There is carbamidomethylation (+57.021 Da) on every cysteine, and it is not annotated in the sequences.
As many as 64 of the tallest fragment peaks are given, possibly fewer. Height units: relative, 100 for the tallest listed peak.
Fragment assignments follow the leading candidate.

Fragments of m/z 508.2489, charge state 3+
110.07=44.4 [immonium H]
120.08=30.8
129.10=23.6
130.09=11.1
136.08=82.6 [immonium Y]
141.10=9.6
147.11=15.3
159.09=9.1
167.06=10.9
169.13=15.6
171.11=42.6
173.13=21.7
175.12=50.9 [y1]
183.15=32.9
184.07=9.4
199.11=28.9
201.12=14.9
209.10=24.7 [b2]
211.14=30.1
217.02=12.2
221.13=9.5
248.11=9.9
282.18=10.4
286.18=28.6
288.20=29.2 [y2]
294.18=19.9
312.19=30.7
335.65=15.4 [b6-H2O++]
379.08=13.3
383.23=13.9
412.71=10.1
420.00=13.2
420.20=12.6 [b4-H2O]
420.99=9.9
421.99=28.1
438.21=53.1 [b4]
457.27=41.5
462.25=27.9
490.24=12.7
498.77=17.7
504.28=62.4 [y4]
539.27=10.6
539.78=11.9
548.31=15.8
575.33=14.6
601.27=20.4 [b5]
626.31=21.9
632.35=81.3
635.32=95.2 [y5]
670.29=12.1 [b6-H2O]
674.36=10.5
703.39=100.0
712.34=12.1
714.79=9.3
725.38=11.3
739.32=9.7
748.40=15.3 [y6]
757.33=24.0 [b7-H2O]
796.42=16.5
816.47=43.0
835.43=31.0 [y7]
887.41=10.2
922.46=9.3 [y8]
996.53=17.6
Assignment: HATQYSSLMSELR (almost certain)
Modified residues: none
Calculated monoisotopic mass: 1521.7246 Da
Bond coverage: 9 of 12
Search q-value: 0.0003
Precursor neutral mass: 1521.725 Da
Probably mixed in: TPLAGLGMVR, charge 2, m/z 507.79; its peaks: 199.11 -> b2, 312.19 -> b3, 383.23 -> b4, 462.25 -> y4, 575.33 -> y5, 632.35 -> y6, 703.39 -> y7, 816.47 -> y8

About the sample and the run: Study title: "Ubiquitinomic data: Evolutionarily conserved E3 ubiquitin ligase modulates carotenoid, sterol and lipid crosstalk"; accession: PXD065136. organism=Phaffia rhodozyma. Conditions of this sample: strain: CBS 6938; genotype: wild type; material: cells; time: 12 h culture; extract: K-ε-GG ubiquitin remnant peptide enrichment. The peptides come from proteins digested with trypsin. Mass spectrometer Q Exactive HF-X, fragmentation HCD.